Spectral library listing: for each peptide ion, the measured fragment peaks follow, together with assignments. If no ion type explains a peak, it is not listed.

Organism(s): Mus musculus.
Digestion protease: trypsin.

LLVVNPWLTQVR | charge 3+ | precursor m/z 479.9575
101.0712  24 [imm(Q)]
158.0919  29 [y1-NH3]
159.0915  478 [imm(W)]
175.1188  122 [y1]
185.1641  50 [int(LV-CO)]
186.1237  14 [int(VN-CO)]
199.1803  558 [a2]
200.1385  16 [int(QV-CO)]
212.1023  29 [int(NP)]
213.1594  53 [int(LV)]
214.1189  45 [int(VN)]
227.1751  374 [b2]
228.1339  22 [int(QV)]
230.1127  54 [int(TQ)]
252.1509  17 [y4(2+)]
256.1441  185 [int(PW-CO)]
257.1592  26 [y2-NH3]
274.1861  73 [y2]
284.1392  199 [int(PW)]
311.1704  13 [int(VNP)]
312.2261  20 [int(LVV)]
313.1866  106 [int(VVN)]
325.1857  33 [int(LTQ-H2O)]
326.2436  103 [b3]
329.1825  16 [int(TQV)]
343.1959  19 [int(LTQ)]
385.2186  29 [y3-NH3]
397.2226  31 [int(PWL)]
397.3155  19 [a4]
398.1797  38 [int(NPW)]
402.2455  99 [y3]
410.2378  19 [int(VVNP)]
425.3111  28 [b4]
426.2691  31 [int(LVVN)]
441.2502  43 [y7-H2O(2+)]
450.2589  139 [y7(2+)]
486.2664  33 [y4-NH3]
498.2724  26 [y8-H2O(2+)]
503.2931  710 [y4]
511.3590  13 [a5]
522.3311  32 [b5-NH3]
539.3551  88 [b5]
598.3657  76 [y5-H2O]
599.3552  35 [y5-NH3]
616.3772  999 [y5]
619.3802  23 [b6-NH3]
636.4053  34 [b6]
784.4410  18 [y6-H2O]
785.4310  17 [y6-NH3]
802.4543  157 [y6]
881.4956  34 [y7-H2O]
899.5069  231 [y7]
995.5434  15 [y8-H2O]
1013.5529  78 [y8]
1112.6283  15 [y9]
Estimated confidence: 99%

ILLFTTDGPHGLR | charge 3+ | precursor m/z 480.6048
110.0715  157 [imm(H)]
120.0809  999 [imm(F)]
158.0924  51 [y1-NH3]
175.1194  380 [y1]
199.1803  646 [a2]
227.1753  365 [b2]
233.1283  158 [y4-NH3(2+)]
241.6432  35 [y4(2+)]
318.6834  98 [y6(2+)]
345.2223  117 [y3]
417.7140  81 [y8-H2O(2+)]
426.7179  118 [y8(2+)]
468.2366  72 [y9-H2O(2+)]
477.2433  194 [y9(2+)]
482.2829  39 [y4]
541.7739  68 [y10-H2O(2+)]
550.7748  129 [y10(2+)]
579.3331  67 [y5]
607.3258  36 [y11(2+)]
636.3571  448 [y6]
751.3840  188 [y7]
852.4328  266 [y8]
953.4775  330 [y9]
1100.5508  69 [y10]
Estimated confidence: 99%

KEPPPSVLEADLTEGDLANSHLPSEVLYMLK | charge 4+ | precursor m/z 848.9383
102.0553  184 [imm(E)]
110.0717  177 [imm(H)]
129.1023  868 [y1-H2O]
130.0863  108 [y1-NH3]
136.0756  403 [imm(Y)]
147.1128  271 [y1]
187.1436  140 [int(LT-CO)]
195.1126  123 [int(PP)]
201.1227  161 [int(DL-CO)]
203.1021  84 [int(TE-CO)]
215.1394  196 [int(LT)]
229.1181  88 [int(DL)]
231.0967  103 [int(TE)]
240.1342  462 [b2-H2O]
243.1337  218 [int(LE)]
258.1443  172 [b2]
260.1965  330 [y2]
316.1139  98 [int(EAD)]
355.1977  140 [b3]
359.2000  113 [b7-H2O(2+)]
391.2378  244 [y3]
424.7472  132 [b8(2+)]
429.1960  114 [int(LEAD)]
452.2499  93 [b4]
478.2654  137 [int(PPPSV)]
489.2672  281 [b9(2+)]
524.7864  202 [b10(2+)]
526.2878  105 [int(PSVLE)]
554.3008  264 [y4]
582.3001  191 [b11(2+)]
591.3516  150 [int(PPPSVL)]
618.3224  190 [b6-H2O]
636.3392  208 [b6]
638.8451  111 [b12(2+)]
680.3573  88 [b13-H2O(2+)]
689.3641  161 [b13(2+)]
717.3935  99 [b7-H2O]
718.3788  123 [b7-NH3]
735.4035  845 [b7]
765.9040  83 [y13(2+)]
801.4227  141 [y14(2+)]
857.9633  186 [y15(2+)]
915.4725  101 [y16(2+)]
935.4665  113 [y17-NH3(2+)]
943.9886  526 [y17(2+)]
977.5290  192 [b9]
999.5068  103 [y18-H2O(2+)]
1000.0045  142 [y18-NH3(2+)]
1008.5107  378 [y18(2+)]
1048.5669  105 [b10]
1050.5239  111 [y19-NH3(2+)]
1059.0338  554 [y19(2+)]
1079.5803  999 [y9]
1115.5789  97 [y20(2+)]
1163.5966  413 [b11]
1173.0997  163 [y21(2+)]
1192.6631  240 [y10]
1208.6167  148 [y22(2+)]
1276.6729  82 [b12]
1329.7245  134 [y11]
1416.7465  86 [y12]
1530.8116  89 [y13]
Estimated confidence: 98%

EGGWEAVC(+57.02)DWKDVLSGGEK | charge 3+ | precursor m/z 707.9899
102.0553  233 [a1]
129.1023  531 [y1-H2O]
130.0862  137 [y1-NH3]
133.0429  136 [imm(C(cam))]
143.1177  167 [int(AV-CO)]
147.1126  269 [y1]
159.0774  86 [a2]
159.0914  999 [imm(W)]
169.0607  235 [b2-H2O]
171.1131  130 [int(AV)]
173.0910  55 [int(EA-CO)]
173.1270  85 [int(LS-CO)]
187.0695  116 [b2]
201.0872  159 [int(EA)]
201.1222  104 [int(LS)]
258.1419  76 [y2-H2O]
276.0644  194 [int(C(+57.02)D)]
316.1282  115 [int(WE)]
333.1727  87 [y3]
373.1475  106 [int(GWE)]
375.1308  104 [int(VC(+57.02)D)]
390.1978  190 [y4]
412.1609  665 [b4-H2O]
446.1662  62 [int(AVC(+57.02)D)]
466.7485  60 [y9(2+)]
477.2302  365 [y5]
541.2028  220 [b5-H2O]
559.7940  163 [y10(2+)]
590.3158  258 [y6]
612.2360  101 [b6-H2O]
617.3105  102 [y11(2+)]
688.8118  91 [y12-NH3(2+)]
689.3881  145 [y7]
697.3229  703 [y12(2+)]
746.8556  455 [y13(2+)]
782.3764  867 [y14(2+)]
804.4148  442 [y8]
837.8939  314 [y15-H2O(2+)]
846.8979  607 [y15(2+)]
932.5062  287 [y9]
1118.5801  226 [y10]
1233.6115  190 [y11]
1393.6348  198 [y12]
Estimated confidence: 99%

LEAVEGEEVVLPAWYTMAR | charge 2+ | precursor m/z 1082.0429
102.0550  29 [imm(E)]
136.0756  76 [imm(Y)]
143.1178  65 [int(AV-CO)]
171.1127  59 [int(AV)]
175.1192  106 [y1]
187.0709  25 [int(EG)]
201.0876  42 [int(EA)]
201.1226  26 [int(VE-CO)]
205.0991  24 [int(TM-CO)]
215.1388  69 [a2]
229.1172  47 [int(VE)]
233.0952  74 [int(TM)]
243.1335  236 [b2]
282.1435  26 [int(EAV-H2O)]
286.1393  21 [int(VEG)]
298.1025  28 [int(EGE-H2O)]
300.1548  71 [int(EAV)]
314.1708  355 [b3]
316.1128  53 [int(EGE)]
358.1609  21 [int(EEV)]
377.1963  21 [y3]
385.2457  90 [a4]
413.2398  66 [b4]
415.1813  40 [int(VEGE)]
429.1969  45 [int(EAVE)]
445.1572  31 [int(EGEE)]
478.2465  40 [y4]
542.2850  43 [b5]
599.3022  28 [b6]
641.3053  82 [y5]
728.3508  63 [b7]
839.3822  30 [b8-H2O]
857.3863  102 [b8]
898.4237  32 [y7]
928.4554  21 [a9]
956.4537  94 [b9]
978.4475  34 [y8-NH3]
995.4755  999 [y8]
1055.5193  43 [b10]
1073.0347  22 [parent-H2O(2+)]
1108.5597  487 [y9]
1207.6282  483 [y10]
1306.6984  232 [y11]
1435.7385  175 [y12]
1564.7814  56 [y13]
1621.8024  224 [y14]
1732.8448  22 [y15-H2O]
1750.8511  142 [y15]
Estimated confidence: 99%